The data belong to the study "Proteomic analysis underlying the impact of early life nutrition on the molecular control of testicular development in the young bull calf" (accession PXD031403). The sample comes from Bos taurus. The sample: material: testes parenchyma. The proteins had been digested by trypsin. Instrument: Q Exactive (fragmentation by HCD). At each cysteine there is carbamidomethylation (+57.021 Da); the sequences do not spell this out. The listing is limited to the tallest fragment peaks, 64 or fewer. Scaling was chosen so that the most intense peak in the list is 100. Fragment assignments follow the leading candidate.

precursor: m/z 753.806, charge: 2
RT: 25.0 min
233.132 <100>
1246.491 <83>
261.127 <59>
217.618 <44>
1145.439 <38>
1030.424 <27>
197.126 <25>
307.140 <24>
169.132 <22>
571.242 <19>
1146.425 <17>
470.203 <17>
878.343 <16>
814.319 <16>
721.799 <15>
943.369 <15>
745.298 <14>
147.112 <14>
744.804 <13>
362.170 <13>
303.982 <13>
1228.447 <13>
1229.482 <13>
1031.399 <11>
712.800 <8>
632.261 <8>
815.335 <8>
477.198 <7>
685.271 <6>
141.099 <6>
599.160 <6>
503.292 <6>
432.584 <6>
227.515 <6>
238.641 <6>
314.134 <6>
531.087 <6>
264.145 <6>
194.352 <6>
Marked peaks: y1 = 147.112; b2-CH4SO = 197.126; a2 = 233.132; b2 = 261.127; y2 = 307.140; b3 = 362.170; y3 = 470.203; b4 = 477.198; y4 = 571.242; precursor-CH4SO 2+ = 721.799; precursor-H2O 2+ = 744.804; precursor-NH3 2+ = 745.298; y6 = 814.319; y7 = 943.369; y8 = 1030.424; y9 = 1145.439; y10-H2O = 1228.447; y10-NH3 = 1229.482; y10 = 1246.491
Proposed sequence: M(ox)LTDSENETYCK
Certainty: very strong
Modifications: oxidation on M1 | Elemental formula: C60H95N15O26S2 | Calculated mass: 1505.6014 Da | Share of listed intensity explained: 71% | Cleavages seen: 9 of 11 | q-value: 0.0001 | Protein: Nesprin-2 (SYNE2, F1MF78) | Residues: 316-327 | Protein's organism: Bos taurus | Order not fixed by the main ion series: M1-L2, N7-E8